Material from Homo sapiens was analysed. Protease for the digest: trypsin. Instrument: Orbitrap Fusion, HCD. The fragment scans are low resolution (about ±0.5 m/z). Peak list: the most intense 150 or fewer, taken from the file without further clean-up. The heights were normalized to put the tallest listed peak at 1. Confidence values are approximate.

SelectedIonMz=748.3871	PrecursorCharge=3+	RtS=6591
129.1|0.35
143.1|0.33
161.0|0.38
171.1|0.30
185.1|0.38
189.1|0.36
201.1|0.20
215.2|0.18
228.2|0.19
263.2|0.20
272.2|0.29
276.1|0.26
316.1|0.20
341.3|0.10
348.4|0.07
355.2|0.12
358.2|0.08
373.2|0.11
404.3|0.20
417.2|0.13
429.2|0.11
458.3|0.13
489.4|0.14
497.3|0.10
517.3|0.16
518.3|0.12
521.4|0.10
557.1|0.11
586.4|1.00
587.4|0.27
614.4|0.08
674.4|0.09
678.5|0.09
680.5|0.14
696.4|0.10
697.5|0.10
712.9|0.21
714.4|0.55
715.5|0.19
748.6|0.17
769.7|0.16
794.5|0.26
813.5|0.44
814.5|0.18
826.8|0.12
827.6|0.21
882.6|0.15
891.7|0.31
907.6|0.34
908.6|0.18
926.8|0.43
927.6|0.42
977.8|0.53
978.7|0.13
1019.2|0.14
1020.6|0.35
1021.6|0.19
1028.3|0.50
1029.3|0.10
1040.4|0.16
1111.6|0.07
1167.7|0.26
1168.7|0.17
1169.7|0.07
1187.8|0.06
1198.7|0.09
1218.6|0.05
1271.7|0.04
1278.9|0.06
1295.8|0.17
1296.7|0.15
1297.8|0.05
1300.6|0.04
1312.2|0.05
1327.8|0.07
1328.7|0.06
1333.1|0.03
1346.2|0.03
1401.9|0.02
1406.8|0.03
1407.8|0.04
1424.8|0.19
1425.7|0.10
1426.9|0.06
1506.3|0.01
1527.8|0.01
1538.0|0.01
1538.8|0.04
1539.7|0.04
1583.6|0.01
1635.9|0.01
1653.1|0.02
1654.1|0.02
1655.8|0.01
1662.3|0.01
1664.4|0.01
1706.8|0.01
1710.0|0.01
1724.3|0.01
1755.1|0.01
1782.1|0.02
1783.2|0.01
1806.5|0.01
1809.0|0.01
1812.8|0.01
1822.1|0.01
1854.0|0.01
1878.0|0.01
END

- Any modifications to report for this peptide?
  The answer is no.

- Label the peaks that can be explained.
  y2 +EK at 276.1 | y3 +K at 404.3 | y4 +L at 517.3 | y5 +Y at 680.5 | y6 +N at 794.5 | y7 +L at 907.6 | y8 +L at 1020.6 | y9 +F at 1167.7 | y10 +Q at 1295.8 | y11 +E at 1424.8 | y11++ at 712.9 | y12++ +I at 769.7 | y13 +D at 1653.1 | y14++ +E at 891.7 | y15++ +A at 926.8 | y16++ +T at 977.8 | y17++ +T at 1028.3 | b2 +ST at 189.1 | y1-H2O at 129.1 | y11-H2O at 1406.8 | y11-NH3 at 1407.8 | y14-H2O++ at 882.6 | y17-H2O++ at 1019.2 | b2-H2O at 171.1 | b3-H2O at 272.2 | b4-H2O at 373.2 | a2 at 161.0 | y7 isotope at 908.6 | y8 isotope at 1021.6 | y9 isotope at 1168.7 | y10 isotope at 1296.7 | y11 isotope at 1425.7 | y13 isotope at 1654.1

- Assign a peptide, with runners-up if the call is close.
  STTTAEDIEQFLLNYLKEK
Reliability: 99%

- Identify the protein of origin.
  TELO2-interacting protein 1 homolog (TTI1, O43156), residues 802 to 820.

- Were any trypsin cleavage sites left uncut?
  1, namely after K17.

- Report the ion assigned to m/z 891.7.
  The ion observed at m/z 891.7 is y14++. It represents the last 14 residues (EDIEQFLLNYLKEK), charge 2+.

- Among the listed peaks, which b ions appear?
  b2.